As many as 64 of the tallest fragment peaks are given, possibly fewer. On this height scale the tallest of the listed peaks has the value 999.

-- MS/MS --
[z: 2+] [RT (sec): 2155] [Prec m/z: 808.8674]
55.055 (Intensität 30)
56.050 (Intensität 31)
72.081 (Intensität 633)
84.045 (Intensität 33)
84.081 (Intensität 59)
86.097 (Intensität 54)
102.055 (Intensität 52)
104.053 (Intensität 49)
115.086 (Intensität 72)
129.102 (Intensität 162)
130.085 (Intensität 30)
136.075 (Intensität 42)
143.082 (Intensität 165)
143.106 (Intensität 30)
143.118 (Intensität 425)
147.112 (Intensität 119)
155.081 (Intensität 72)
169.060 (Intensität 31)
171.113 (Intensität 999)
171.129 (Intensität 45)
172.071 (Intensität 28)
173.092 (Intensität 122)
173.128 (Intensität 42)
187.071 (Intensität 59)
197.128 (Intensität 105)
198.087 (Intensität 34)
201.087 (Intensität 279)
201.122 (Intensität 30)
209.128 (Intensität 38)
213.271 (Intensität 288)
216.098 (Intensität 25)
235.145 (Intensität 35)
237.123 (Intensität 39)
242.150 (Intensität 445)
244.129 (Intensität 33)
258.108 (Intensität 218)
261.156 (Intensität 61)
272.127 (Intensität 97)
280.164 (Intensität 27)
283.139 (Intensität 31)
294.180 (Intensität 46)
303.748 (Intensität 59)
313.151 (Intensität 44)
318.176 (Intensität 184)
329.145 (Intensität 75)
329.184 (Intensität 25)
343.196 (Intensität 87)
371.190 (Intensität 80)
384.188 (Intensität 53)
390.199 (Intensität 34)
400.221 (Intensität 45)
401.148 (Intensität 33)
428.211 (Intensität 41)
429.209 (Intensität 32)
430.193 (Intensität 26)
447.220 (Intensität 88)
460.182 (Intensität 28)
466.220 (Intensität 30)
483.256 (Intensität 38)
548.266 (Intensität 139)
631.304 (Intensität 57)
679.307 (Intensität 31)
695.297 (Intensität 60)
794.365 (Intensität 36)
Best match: VAAEGMTYVM[Oxidation]TEGNK (confidence 80%) / VAAEGM[Oxidation]TYVMTEGNK (confidence 20%)
Source protein: Elongation factor Ts (tsf, A0A3F3GZQ5); Residues: 55-69; Protein's organism: Fructobacillus tropaeoli; Observed mass: 1615.720 Da
Ion assignments, assuming the first:
147.112,y1
261.156,y2
318.176,y3
447.220,y4
548.266,y5
695.297,y6
794.365,y7
171.113,b2
242.150,b3
371.190,b4
428.211,b5
129.102,y1-H2O
130.085,y1-NH3
244.129,y2-NH3
429.209,y4-H2O
430.193,y4-NH3
631.304,y6-CH4SO
143.118,a2
343.196,a4
400.221,a5
115.086,internal AA-CO
143.082,internal AA
169.060,internal EG-H2O
172.071,internal GN
173.092,internal AE-CO
187.071,internal EG
201.087,internal AE
258.108,internal AEG
329.145,internal AAEG
72.081,V immonium
84.045,E-H2O immonium
84.081,K-NH3 immonium
102.055,E immonium
104.053,M immonium
136.075,Y immonium

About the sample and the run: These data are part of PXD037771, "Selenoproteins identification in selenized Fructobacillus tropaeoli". The biological source of the sample is Fructobacillus tropaeoli. Conditions of this sample: strain: CRL 2034; material: cell-free extract; medium: MRSf; time: 24 h growth; extract: size-exclusion chromatography selenium peak fraction, trypsin digest. Cleavage enzyme: trypsin. The instrument in this experiment was Q Exactive HF; ions were fragmented by HCD.